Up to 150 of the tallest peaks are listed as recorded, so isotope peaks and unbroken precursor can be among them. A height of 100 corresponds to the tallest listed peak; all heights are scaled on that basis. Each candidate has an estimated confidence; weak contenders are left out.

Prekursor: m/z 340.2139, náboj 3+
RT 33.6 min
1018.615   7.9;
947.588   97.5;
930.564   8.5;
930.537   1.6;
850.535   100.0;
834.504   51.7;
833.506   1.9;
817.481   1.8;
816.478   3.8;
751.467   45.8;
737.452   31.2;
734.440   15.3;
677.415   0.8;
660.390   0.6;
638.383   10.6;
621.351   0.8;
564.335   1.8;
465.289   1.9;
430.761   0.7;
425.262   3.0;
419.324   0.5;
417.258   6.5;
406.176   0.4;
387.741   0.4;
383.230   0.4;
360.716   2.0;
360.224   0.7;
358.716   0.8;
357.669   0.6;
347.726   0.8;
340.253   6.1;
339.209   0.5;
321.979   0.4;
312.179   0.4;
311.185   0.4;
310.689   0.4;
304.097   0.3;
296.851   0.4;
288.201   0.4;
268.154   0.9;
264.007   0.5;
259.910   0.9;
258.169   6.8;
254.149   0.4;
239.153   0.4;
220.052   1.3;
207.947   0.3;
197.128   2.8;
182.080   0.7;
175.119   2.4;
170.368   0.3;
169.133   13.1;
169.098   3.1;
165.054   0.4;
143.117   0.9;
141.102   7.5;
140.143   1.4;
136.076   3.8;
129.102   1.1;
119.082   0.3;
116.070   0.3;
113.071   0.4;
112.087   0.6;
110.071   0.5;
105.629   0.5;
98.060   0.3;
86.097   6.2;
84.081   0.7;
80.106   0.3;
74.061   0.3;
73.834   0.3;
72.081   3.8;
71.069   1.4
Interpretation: APVGIRHRL, very strong
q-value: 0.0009 | From protein: Mitochondrial import inner membrane translocase subunit Tim17-B (TIMM17B, O60830) | Position in protein: 40-48 | Taxon: Homo sapiens | Neutral mass: 1017.620 Da | Order taken from the database: I5-R6, R8-L9
Assignments: 288.201 = y2, 425.262 = y3, 347.726 = y5^2, 751.467 = y6, 850.535 = y7, 947.588 = y8, 169.098 = b2, 564.335 = y4-NH3, 677.415 = y5-NH3, 734.440 = y6-NH3, 833.506 = y7-NH3, 417.258 = y7-NH3^2, 930.564 = y8-NH3, 141.102 = a2, 169.133 = internal PV-CO, 197.128 = internal PV, 254.149 = internal PVG, 660.390 = internal PVGIRH, 72.081 = Imm-V, 86.097 = Imm-L/I, 110.071 = Imm-H, 112.087 = Imm-R-NH3

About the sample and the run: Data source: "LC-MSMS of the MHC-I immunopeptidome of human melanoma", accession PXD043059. The sample originates from Homo sapiens. The analysis was done without digesting the sample with a protease. MS instrument: orbitrap.